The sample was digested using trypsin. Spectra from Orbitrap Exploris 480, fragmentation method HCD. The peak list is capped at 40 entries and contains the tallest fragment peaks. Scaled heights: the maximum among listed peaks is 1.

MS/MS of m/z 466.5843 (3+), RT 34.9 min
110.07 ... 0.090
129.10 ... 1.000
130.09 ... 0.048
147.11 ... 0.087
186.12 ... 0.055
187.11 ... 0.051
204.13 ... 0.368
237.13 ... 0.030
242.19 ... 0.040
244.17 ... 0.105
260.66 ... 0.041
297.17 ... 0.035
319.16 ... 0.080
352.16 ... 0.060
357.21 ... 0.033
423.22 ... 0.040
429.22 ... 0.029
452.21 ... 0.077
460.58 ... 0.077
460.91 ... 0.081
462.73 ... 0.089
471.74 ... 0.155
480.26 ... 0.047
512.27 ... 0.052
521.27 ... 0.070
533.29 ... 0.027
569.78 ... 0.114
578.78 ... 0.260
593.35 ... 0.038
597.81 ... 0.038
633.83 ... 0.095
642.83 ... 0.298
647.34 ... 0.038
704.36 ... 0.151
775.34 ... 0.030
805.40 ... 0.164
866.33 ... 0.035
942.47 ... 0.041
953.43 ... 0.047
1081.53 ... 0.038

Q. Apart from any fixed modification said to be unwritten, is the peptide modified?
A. Affirmative: deamidation on N11.

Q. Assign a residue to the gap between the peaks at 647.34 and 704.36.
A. A residue mass of 57.02, that of glycine (G), matches the observed gap of 57.02.

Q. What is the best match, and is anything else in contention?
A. LKDVHTGNTLN(deam)GK [0.99]

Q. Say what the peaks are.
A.
* 110.07 = Imm-H
* 129.10 = y1-H2O
* 130.09 = y1-NH3
* 147.11 = y1
* 186.12 = y2-H2O
* 187.11 = y2-NH3
* 204.13 = y2
* 237.13 = int. VH
* 242.19 = b2
* 297.17 = b5²⁺
* 319.16 = y3
* 352.16 = int. DVH
* 357.21 = b3
* 460.58 = prec-H2O³⁺
* 460.91 = prec-H2O³⁺ 13C
* 462.73 = y9-H2O²⁺
* 471.74 = y9²⁺
* 480.26 = int. KDVH
* 512.27 = y10-H2O²⁺
* 521.27 = y10²⁺
* 533.29 = y5
* 569.78 = y11-H2O²⁺
* 578.78 = y11²⁺
* 593.35 = b5
* 597.81 = b11²⁺
* 633.83 = y12-H2O²⁺
* 642.83 = y12²⁺
* 647.34 = y6
* 704.36 = y7
* 805.40 = y8
* 942.47 = y9

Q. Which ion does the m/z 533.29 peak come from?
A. Peak at m/z 533.29, assigned y5: the last 5 residues (TLNGK), charge 1+.

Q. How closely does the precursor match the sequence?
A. The expected m/z is 466.5843, making the error 0.0 ppm.